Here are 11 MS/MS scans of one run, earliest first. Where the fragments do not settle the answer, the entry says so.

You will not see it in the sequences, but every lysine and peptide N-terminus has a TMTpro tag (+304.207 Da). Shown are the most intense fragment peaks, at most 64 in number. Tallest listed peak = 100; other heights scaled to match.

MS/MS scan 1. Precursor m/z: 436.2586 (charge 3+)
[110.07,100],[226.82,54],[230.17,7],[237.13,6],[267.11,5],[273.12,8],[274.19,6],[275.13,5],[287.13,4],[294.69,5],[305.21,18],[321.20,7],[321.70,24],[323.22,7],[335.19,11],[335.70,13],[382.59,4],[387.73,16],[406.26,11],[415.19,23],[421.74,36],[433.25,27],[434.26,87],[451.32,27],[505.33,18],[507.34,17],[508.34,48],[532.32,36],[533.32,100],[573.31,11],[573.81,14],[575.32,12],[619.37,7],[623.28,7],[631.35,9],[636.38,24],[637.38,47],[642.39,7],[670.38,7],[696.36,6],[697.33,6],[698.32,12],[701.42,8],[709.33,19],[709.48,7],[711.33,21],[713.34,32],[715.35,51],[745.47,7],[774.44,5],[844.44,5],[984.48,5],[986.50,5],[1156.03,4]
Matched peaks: none made
Putative IDs: not identified

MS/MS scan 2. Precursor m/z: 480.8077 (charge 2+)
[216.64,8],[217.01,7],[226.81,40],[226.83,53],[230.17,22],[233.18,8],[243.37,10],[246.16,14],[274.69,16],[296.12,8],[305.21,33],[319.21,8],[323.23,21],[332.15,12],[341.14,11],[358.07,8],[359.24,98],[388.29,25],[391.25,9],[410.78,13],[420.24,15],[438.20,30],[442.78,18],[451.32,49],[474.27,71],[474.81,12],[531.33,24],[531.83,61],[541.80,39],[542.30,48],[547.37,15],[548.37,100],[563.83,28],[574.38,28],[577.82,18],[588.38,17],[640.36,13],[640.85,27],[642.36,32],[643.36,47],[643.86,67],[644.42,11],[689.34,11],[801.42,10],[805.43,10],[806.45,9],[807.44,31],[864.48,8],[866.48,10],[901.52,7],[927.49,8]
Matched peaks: none made
Putative IDs: unidentified

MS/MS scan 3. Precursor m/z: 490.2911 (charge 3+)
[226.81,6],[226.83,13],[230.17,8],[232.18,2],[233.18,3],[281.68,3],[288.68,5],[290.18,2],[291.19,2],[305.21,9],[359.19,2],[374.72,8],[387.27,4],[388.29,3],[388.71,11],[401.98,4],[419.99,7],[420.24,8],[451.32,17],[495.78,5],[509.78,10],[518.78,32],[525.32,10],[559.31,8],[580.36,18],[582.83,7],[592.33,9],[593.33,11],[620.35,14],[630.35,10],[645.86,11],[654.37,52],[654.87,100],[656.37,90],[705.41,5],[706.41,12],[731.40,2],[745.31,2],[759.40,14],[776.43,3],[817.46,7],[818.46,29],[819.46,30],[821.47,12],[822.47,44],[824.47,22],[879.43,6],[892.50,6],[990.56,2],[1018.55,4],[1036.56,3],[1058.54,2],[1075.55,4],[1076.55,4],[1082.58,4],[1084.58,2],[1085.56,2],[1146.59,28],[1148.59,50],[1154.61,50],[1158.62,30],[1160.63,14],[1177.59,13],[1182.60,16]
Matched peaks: y1+ at 451.32; y2+ at 580.36; y6++ at 525.32; b1+ at 420.24; b2++ at 288.68; b4+ at 776.43; b4++ at 388.71; b6+ at 1018.55; b6++ at 509.78; y2-H2O++ at 281.68; b2-NH3+ at 559.31; b3-NH3+ at 630.35; b4-NH3+ at 759.40; a6+ at 990.56; tag ion at 305.21
Putative IDs: {"DRAELEK": "likely"}

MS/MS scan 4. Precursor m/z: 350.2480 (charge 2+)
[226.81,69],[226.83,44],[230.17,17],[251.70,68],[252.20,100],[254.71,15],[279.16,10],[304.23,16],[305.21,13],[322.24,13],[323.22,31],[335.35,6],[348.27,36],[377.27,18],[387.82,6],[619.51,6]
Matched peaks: none made
Putative IDs: no peptide assigned

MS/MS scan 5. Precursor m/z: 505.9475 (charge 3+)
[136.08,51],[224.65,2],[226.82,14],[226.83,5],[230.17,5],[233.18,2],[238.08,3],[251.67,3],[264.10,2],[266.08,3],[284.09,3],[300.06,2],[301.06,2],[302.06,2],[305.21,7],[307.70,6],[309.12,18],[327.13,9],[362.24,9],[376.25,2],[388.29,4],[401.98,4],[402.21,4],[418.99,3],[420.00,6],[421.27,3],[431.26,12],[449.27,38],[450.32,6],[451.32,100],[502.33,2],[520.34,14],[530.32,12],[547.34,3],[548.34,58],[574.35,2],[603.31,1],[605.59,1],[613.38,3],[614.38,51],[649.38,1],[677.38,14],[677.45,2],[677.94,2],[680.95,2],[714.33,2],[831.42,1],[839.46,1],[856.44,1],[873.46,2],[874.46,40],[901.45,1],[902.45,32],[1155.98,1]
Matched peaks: none made
Putative IDs: no reliable match

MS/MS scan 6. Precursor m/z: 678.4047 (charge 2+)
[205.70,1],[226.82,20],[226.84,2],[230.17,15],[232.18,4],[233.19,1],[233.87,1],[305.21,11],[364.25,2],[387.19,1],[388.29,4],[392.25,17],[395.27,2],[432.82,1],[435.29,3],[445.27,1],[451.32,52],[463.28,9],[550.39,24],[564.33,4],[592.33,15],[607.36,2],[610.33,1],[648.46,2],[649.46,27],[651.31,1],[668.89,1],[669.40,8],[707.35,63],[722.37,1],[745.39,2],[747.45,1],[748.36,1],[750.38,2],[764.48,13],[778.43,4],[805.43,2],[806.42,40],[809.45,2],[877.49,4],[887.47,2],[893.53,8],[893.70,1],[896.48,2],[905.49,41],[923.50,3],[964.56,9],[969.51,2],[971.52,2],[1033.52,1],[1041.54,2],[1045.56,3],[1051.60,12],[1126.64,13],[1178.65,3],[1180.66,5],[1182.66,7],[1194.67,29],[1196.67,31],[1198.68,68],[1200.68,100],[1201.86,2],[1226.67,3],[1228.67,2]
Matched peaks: none made
Putative IDs: no peptide assigned

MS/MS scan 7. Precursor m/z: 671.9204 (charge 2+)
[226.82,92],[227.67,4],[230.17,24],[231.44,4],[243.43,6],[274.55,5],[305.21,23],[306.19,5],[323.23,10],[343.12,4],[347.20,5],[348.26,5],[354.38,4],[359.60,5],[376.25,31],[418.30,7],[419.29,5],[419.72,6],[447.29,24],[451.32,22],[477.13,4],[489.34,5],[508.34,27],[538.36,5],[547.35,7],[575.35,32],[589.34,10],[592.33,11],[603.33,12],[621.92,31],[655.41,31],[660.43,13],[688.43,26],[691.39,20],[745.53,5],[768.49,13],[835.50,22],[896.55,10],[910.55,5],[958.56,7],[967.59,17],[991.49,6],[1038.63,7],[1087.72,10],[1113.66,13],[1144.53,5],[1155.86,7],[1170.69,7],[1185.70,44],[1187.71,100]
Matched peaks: y1+ at 451.32; y2+ at 508.34; y3+ at 655.41; y4+ at 768.49; y5+ at 896.55; y6+ at 967.59; b1+ at 376.25; b2+ at 447.29; b3+ at 575.35; b4+ at 688.43; b5+ at 835.50; a1+ at 348.26; a2+ at 419.29; a3+ at 547.35; a4+ at 660.43; tag ion at 305.21
Putative IDs: {"AAQLFGK": "very likely"}

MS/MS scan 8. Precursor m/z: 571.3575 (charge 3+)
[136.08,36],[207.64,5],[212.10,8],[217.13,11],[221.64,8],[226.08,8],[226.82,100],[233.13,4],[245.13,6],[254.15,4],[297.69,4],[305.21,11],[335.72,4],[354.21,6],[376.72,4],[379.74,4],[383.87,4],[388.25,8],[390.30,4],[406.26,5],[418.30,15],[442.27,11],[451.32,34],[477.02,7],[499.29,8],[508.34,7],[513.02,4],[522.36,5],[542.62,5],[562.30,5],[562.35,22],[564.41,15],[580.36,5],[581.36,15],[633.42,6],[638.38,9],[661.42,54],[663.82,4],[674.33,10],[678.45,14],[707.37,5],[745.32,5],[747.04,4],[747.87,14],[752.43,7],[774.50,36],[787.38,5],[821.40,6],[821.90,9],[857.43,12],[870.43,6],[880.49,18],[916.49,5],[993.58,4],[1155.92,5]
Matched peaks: y1+ at 451.32; y2+ at 564.41; y3+ at 678.45; y4++ at 388.25; b1+ at 406.26; b3+ at 562.35; b4+ at 661.42; b5+ at 774.50; y4-NH3++ at 379.74; immonium Y at 136.08; tag ion at 305.21
Putative IDs: {"TVGVLYPNLK": "near certain"}

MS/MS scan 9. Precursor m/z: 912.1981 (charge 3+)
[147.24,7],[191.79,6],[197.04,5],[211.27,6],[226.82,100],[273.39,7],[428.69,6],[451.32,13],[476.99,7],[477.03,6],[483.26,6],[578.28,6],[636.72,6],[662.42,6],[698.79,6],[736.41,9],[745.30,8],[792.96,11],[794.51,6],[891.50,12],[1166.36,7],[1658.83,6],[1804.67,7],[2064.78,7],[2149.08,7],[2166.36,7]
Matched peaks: none made
Putative IDs: none found

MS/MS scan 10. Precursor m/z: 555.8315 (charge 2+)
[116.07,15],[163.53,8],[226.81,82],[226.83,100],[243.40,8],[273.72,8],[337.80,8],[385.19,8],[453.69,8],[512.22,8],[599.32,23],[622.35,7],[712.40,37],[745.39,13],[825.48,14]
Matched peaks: y1+ at 116.07; b2+ at 599.32; b3+ at 712.40; b4+ at 825.48
Putative IDs: {"MYILVAP": "likely"}

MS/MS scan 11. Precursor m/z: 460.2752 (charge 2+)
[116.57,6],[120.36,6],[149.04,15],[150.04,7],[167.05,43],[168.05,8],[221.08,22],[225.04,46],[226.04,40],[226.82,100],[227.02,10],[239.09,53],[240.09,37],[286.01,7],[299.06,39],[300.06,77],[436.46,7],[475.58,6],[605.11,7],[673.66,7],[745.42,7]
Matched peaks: none made
Putative IDs: not identified

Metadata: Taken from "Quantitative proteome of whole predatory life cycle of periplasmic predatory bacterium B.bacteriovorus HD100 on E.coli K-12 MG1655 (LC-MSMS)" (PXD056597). Origin (species): Bdellovibrio bacteriovorus HD100. Protease: trypsin. Instrument for these spectra: Orbitrap Fusion Lumos.